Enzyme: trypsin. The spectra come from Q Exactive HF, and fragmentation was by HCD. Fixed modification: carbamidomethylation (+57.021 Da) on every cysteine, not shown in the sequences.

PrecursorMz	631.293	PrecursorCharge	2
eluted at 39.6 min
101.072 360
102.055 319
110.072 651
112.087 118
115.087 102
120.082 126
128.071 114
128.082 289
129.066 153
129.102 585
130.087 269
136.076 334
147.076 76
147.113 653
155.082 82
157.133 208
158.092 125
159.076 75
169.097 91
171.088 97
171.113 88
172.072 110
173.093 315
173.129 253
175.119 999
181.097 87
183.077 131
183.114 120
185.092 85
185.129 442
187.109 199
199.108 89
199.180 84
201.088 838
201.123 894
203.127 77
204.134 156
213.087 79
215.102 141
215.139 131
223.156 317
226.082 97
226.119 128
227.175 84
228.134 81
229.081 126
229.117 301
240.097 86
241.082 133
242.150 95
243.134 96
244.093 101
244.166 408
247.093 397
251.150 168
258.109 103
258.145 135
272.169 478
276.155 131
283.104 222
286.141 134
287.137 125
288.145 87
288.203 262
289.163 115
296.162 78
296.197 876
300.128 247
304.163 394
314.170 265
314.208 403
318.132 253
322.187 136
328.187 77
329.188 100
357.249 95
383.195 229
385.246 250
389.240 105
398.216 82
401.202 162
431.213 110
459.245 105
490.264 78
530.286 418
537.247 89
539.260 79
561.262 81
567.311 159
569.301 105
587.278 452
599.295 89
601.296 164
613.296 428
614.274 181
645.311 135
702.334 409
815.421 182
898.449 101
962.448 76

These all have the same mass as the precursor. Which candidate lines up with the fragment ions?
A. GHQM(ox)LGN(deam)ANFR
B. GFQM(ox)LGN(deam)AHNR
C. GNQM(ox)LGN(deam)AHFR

C. Ion matches (b and y): 2 for A, 2 for B and 10 for C.

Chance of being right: 99%
Matched peaks: 175.12 -> y1+, 322.19 -> y2+, 459.25 -> y3+, 530.29 -> y4+, 645.31 -> y5+, 702.33 -> y6+, 815.42 -> y7+, 962.45 -> y8+, 172.07 -> b2+, 300.13 -> b3+, 158.09 -> y1-NH3+, 898.45 -> y8-CH4SO+, 537.25 -> y9-NH3++, 283.10 -> b3-NH3+, 599.30 -> prec-CH4SO++, 101.07 -> Imm-Q, 110.07 -> Imm-H, 112.09 -> Imm-R-NH3, 120.08 -> Imm-F